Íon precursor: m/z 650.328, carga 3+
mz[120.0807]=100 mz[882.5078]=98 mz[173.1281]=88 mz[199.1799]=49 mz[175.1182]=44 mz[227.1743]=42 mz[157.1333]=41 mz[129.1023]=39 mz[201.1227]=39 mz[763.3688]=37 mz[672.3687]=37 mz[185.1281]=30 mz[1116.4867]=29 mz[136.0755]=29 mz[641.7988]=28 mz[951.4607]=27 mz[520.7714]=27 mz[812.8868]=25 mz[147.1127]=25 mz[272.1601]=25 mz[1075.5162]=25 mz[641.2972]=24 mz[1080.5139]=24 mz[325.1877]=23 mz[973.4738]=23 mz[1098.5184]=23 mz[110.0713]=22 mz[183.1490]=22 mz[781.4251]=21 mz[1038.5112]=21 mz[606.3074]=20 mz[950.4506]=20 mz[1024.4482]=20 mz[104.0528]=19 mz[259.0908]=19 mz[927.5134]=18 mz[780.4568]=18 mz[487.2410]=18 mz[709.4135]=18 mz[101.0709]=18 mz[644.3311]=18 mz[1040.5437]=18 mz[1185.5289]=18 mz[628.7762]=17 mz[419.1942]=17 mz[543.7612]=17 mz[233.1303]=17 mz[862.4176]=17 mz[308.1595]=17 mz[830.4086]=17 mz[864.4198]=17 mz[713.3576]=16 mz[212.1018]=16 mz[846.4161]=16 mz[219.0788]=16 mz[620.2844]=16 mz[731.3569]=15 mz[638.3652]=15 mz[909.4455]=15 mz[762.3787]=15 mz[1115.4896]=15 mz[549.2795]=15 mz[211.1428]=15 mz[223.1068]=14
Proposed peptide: NPIVM(ox)QAVTEHFAGSGFK 90%
Modifications: oxidation on M5
Theoretical neutral mass: 1947.9513 Da
Cleavages seen: 6 of 17
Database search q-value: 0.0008
Observed mass: 1947.962 Da
Peak annotations: 101.0709 immonium Q | 104.0528 immonium M | 110.0713 immonium H | 120.0807 immonium F | 129.1023 y1-H2O | 147.1127 y1 | 212.1018 b2 | 272.1601 int. AVT | 308.1595 b3-NH3 | 325.1877 b3 | 644.3311 prec-H2O 3+ | 713.3576 y7 | 731.3569 y14-CH4SO 2+ | 763.3688 y14 2+ | 812.8868 y15 2+ | 909.4455 y17-NH3 2+ | 1080.5139 y10

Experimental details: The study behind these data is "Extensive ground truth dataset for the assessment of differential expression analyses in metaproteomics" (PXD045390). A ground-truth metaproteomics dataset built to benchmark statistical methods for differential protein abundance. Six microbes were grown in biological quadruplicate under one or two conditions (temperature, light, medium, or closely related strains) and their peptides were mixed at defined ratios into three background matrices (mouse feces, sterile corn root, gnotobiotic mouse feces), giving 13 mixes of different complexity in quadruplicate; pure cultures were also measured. Cleavage enzyme: trypsin. Spectra were acquired by HCD fragmentation; the instrument was Orbitrap Exploris 480.